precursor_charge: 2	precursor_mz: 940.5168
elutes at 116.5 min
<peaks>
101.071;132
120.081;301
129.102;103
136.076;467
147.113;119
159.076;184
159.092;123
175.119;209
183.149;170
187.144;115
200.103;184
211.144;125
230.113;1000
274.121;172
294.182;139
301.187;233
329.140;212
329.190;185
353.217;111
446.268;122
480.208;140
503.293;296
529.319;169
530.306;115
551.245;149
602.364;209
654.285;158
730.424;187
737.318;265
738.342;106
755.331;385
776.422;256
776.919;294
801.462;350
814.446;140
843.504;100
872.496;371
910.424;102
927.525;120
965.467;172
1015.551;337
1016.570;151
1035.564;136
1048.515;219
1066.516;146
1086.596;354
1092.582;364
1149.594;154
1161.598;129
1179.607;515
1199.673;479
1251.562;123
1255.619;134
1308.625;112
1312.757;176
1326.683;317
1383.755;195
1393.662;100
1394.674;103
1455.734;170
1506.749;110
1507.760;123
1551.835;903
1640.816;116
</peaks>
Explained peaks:
175.119  y(1) +R
530.306  y(5)
843.504  y(8) +SLL
1015.551  y(10) +GD
1086.596  y(11) +A
1199.673  y(12) +L
1312.757  y(13) +I
200.103  b(2) +QA
480.208  b(5)-NH3
551.245  b(6)-NH3
776.422  b(8)-H2O
101.071  a(1)
353.217  internal PAAI
Sequence: QAEPAAILAGDSLLAGNLR
Confidence: 90%
Other candidates: QAEPAAILAGDSLLAGNIR (prob. 5%)
I/L variants: identical fragment masses.
PTMs: none
Formula: C81H138N24O27
Monoisotopic mass: 1879.0163 Da
Precursor mass error: +1.4 ppm
Matched intensity: 19%
Backbone bonds with an ion: 8 of 18
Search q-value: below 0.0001
Neutral mass: 1879.019 Da
Probably mixed in: THTQDATPLTLGQEFSGYAAQVGSAIR/3 at m/z 940.47, with y(5) 503.293, y(6) 602.364, b(6) 654.285, y(7) 730.424, b(7) 755.331, y(8) 801.462, y(9) 872.496, b(9) 965.467, y(10) 1035.564, b(10) 1066.516, y(11) 1092.582, y(12) 1179.607, y(13) 1326.683

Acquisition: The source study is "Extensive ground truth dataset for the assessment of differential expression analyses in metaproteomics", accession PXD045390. Proteolysis was carried out with trypsin. Instrument and fragmentation method: Orbitrap Exploris 480, HCD.